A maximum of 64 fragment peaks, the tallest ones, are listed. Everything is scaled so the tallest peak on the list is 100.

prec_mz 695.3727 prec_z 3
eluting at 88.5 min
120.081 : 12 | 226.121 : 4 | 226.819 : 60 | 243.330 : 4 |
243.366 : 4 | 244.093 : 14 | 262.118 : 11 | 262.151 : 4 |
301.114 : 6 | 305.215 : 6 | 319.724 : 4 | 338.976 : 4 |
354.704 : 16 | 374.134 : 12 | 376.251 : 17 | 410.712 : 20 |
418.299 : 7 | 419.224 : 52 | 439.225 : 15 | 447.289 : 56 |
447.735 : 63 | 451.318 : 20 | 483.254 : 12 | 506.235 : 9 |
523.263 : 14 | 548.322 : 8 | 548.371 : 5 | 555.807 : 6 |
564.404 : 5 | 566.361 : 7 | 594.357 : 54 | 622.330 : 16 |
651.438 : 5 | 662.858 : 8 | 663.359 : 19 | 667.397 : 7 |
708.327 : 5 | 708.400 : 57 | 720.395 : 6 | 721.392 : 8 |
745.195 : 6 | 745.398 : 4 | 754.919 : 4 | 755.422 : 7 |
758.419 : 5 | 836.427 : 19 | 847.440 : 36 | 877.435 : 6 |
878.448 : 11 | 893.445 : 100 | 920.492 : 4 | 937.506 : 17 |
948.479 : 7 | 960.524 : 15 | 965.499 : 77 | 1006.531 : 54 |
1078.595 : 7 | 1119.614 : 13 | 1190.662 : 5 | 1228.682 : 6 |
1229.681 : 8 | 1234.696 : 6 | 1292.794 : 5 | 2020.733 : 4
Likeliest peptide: (+304.21)-AAFNEGAILGS(+27.99)VVNFSR - high, 90%
Modified residues: a TMTpro tag on the N-terminus and formylation on S11
Molecular formula: C87[13C]7H147N23[15N]2O28
Monoisotopic mass: 2083.1023 Da
Explained intensity: 55%
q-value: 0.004
Species: Bdellovibrio bacteriovorus
Measured neutral mass: 2083.096 Da
Order not shown by the fragments: E5-G6, N14-F15, S16-R17
Identified fragments: 893.445 = y8, 965.499 = b7, 708.400 = b4, 447.289 = b2, 1006.531 = y9, 594.357 = b3, 836.427 = y7, 937.506 = a7, 376.251 = b1, 622.330 = y5, 523.263 = y4, 244.093 = int(NE), 1119.614 = y10, 120.081 = immonium F, 262.118 = int(FN), 506.235 = y4-NH3, 721.392 = y6, 1078.595 = b8, 948.479 = b7-NH3, 566.361 = a3, 877.435 = b6-NH3, 305.215 = intact tag, 301.114 = int(NEG), 1190.662 = y11, 262.151 = y2

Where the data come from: The sample was digested using trypsin. Instrument used: Orbitrap Fusion Lumos.